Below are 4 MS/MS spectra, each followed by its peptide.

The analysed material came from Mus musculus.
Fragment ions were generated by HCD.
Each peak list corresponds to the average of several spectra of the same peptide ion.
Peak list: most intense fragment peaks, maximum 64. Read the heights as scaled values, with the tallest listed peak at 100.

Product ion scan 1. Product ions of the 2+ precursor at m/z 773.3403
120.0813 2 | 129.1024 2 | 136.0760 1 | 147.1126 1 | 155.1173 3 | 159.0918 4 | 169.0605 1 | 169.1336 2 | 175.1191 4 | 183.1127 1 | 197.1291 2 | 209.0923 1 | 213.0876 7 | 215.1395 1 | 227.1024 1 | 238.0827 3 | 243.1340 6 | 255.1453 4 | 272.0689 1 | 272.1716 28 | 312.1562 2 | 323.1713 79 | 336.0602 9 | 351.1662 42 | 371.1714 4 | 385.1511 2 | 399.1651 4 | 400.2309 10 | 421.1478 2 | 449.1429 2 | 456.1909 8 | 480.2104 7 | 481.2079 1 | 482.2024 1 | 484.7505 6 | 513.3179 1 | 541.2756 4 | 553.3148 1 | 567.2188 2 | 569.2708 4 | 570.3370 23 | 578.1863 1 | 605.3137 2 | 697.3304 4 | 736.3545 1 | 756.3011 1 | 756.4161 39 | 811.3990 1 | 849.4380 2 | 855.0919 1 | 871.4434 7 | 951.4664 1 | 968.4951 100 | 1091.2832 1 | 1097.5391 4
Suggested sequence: Q[Gln->pyro-Glu]GS[Phospho]LEPDWGLQPR, 0.99
Chemical formula: C65H97N18O24P
Bonds covered: 11 of 12
Species: Mus musculus
Order not shown by the fragments: Q1-G2
Fragment assignments: imm. W at 159.0918; b2 at 169.0605; y1 at 175.1191; internal EP-H2O at 209.0923; internal PD at 213.0876; internal LE-CO at 215.1395; internal EP at 227.1024; b3-H3PO4 at 238.0827; internal LE at 243.1340; y2-NH3 at 255.1453; y2 at 272.1716; b3 at 336.0602; b4-H3PO4 at 351.1662; internal PDW at 399.1651; y3 at 400.2309; a4 at 421.1478; b4 at 449.1429; internal PDWG at 456.1909; b5-H3PO4 at 480.2104; b5-H3PO4 iso1 at 481.2079; y8^2 at 484.7505; y4 at 513.3179; y5-NH3 at 553.3148; internal PDWGL at 569.2708; y5 at 570.3370; b5 at 578.1863; internal PDWGLQ at 697.3304; y6 at 756.4161; y7 at 871.4434; y8-NH3 at 951.4664; y8 at 968.4951; y9 at 1097.5391

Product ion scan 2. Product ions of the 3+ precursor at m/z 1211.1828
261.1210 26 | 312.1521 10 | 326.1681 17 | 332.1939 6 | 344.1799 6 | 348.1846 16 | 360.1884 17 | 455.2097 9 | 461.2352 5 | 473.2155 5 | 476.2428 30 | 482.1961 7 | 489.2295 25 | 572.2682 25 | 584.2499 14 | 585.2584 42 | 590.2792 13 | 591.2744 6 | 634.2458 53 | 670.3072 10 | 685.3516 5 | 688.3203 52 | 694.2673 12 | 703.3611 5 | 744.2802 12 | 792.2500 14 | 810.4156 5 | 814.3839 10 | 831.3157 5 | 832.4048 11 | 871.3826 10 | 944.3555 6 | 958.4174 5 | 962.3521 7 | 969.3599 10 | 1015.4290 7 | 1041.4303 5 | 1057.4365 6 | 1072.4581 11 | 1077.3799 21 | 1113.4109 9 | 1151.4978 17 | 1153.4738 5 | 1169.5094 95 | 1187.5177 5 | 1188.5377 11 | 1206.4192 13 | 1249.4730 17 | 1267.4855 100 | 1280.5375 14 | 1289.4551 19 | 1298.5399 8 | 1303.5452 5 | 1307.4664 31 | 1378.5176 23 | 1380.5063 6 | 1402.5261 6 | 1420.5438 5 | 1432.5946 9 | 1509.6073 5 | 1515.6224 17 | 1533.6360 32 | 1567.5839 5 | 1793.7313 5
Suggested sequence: LIPLDEEC[Carbamidomethyl]AM[Oxidation]DETPYVETLEPGGSGGS[Phospho]PDGAGGSK, 0.98
Chemical formula: C148H232N37O63PS2
Bonds covered: 13 of 34
Species: Mus musculus
Order not shown by the fragments: L1-E7, C8-D11, P14-Y15, V16-T18, L19-E20, P21-G22, G23-S24, G25-S27, G30-A31, G32-K35
Fragment assignments: internal PY at 261.1210; internal PLD at 326.1681; internal ETL at 344.1799; y4 at 348.1846; internal PYV at 360.1884; internal PLDE at 455.2097; internal TPYV at 461.2352; internal ETLE at 473.2155; y6 at 476.2428; internal PYVE at 489.2295; internal PLDEE at 584.2499; y15-H3PO4^2 at 585.2584; internal PYVET at 590.2792; y7 at 591.2744; y15^2 at 634.2458; y8-H2O at 670.3072; y8 at 688.3203; internal PYVETL at 703.3611; internal PLDEEC[Carbamidomethyl] at 744.2802; b7 at 810.4156; y11-H3PO4 at 871.3826; y12-H3PO4 at 958.4174; y11 at 969.3599; y13-H3PO4 at 1015.4290; y22-NH3^2 at 1041.4303; y14-H3PO4 at 1072.4581; y13 at 1113.4109; y15-H3PO4 at 1169.5094; y15-H2O at 1249.4730; y15 at 1267.4855; y16-H3PO4 at 1298.5399; b11 at 1303.5452; y16-H2O at 1378.5176; b12 at 1432.5946; y17 at 1509.6073; b13-H2O at 1515.6224; b13 at 1533.6360; b15 at 1793.7313

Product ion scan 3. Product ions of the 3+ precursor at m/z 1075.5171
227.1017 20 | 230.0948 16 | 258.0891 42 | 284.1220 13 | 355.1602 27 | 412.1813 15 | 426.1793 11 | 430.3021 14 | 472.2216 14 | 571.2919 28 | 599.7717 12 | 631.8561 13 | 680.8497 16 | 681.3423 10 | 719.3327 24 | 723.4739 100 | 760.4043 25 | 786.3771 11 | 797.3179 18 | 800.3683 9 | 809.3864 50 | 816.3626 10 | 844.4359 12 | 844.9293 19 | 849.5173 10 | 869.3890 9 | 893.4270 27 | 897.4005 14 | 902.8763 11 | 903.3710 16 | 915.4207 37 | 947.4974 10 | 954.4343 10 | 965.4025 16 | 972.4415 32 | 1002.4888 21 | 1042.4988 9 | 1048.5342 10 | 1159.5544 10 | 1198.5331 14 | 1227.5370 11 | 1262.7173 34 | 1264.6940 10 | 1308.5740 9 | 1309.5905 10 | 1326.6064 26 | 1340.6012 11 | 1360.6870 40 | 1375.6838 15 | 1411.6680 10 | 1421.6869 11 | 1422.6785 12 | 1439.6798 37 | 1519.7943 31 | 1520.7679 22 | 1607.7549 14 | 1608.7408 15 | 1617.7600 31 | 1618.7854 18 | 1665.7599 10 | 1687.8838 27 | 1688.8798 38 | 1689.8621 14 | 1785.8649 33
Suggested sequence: VPM[Oxidation]AGVGGTEGPEQLPAPC[Carbamidomethyl]PSQTGS[Phospho]PPVGLIK, 0.95
Chemical formula: C136H223N36O48PS2
Bonds covered: 15 of 31
Species: Mus musculus
Order not shown by the fragments: P2-G5, G7-T9, P12-E13, P16-A17, P18-C19, P20-Q22, G24-S25, P26-V28, G29-K32
Fragment assignments: internal PE at 227.1017; internal PC[Carbamidomethyl]-CO at 230.0948; internal PC[Carbamidomethyl] at 258.0891; internal EGP at 284.1220; internal PEQ at 355.1602; internal GPEQ at 412.1813; internal PAPC[Carbamidomethyl] at 426.1793; y4 at 430.3021; b5 at 472.2216; b6 at 571.2919; y13-H3PO4^2 at 631.8561; y13^2 at 680.8497; y13^2 iso1 at 681.3423; y7 at 723.4739; y15-H3PO4^2 at 760.4043; b9 at 786.3771; y15-H2O^2 at 800.3683; y15^2 at 809.3864; y17-H3PO4^2 at 844.4359; y17-H3PO4^2 iso1 at 844.9293; y9-H3PO4 at 849.5173; y17^2 at 893.4270; b10-H2O at 897.4005; b10 at 915.4207; y9 at 947.4974; b11-H2O at 954.4343; b11 at 972.4415; y31^3 at 1042.4988; y10 at 1048.5342; y11-NH3 at 1159.5544; b13 at 1198.5331; y13-H3PO4 at 1262.7173; b14-H2O at 1308.5740; b14-NH3 at 1309.5905; b14 at 1326.6064; y13 at 1360.6870; b15-CH4SO at 1375.6838; a15 at 1411.6680; b15-H2O at 1421.6869; b15-NH3 at 1422.6785; b15 at 1439.6798; y15-H3PO4 at 1519.7943; b17 at 1607.7549; b17 iso1 at 1608.7408; y15 at 1617.7600; y15 iso1 at 1618.7854; y17-H3PO4 at 1687.8838; y17-H3PO4 iso1 at 1688.8798; y17-H3PO4 iso2 at 1689.8621; y17 at 1785.8649

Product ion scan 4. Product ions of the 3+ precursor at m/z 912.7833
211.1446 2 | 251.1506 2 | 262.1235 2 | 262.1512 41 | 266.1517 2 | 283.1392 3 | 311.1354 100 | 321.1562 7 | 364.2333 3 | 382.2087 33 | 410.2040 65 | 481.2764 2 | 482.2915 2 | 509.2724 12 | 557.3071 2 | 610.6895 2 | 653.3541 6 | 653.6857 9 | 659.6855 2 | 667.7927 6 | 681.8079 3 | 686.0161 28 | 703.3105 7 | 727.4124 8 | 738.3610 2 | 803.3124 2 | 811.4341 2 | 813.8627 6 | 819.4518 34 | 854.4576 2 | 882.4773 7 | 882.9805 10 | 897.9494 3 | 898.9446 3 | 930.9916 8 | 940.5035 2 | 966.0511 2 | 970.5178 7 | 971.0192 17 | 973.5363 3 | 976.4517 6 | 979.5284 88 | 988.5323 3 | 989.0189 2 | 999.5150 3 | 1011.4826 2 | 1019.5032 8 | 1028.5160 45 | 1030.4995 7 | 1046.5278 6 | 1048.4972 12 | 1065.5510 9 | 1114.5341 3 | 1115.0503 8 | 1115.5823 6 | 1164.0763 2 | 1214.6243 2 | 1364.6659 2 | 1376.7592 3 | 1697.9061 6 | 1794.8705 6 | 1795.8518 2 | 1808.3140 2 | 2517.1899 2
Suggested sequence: Q[Gln->pyro-Glu]AQVVGDPPGS[Phospho]PSPVQRPTTLALDSR, 0.85
Chemical formula: C114H187N34O42P
Bonds covered: 8 of 25
Species: Mus musculus
Order not shown by the fragments: Q1-Q3, G6-D7, P8-S11, P12-S13, P14-R17, P18-D24, S25-R26
Fragment assignments: y2 at 262.1512; a3 at 283.1392; b3 at 311.1354; a4 at 382.2087; b4 at 410.2040; a5 at 481.2764; b5 at 509.2724; y13^2 at 727.4124; y15^2 at 819.4518; y17-H3PO4^2 at 882.4773; y17-H3PO4^2 iso1 at 882.9805; y9 at 973.5363; y19-H3PO4^2 at 979.5284; y19-H2O^2 at 1019.5032; y19^2 at 1028.5160; y21-H3PO4^2 at 1065.5510; y21^2 at 1114.5341; b22-H2O^2 at 1115.0503; y22^2 at 1164.0763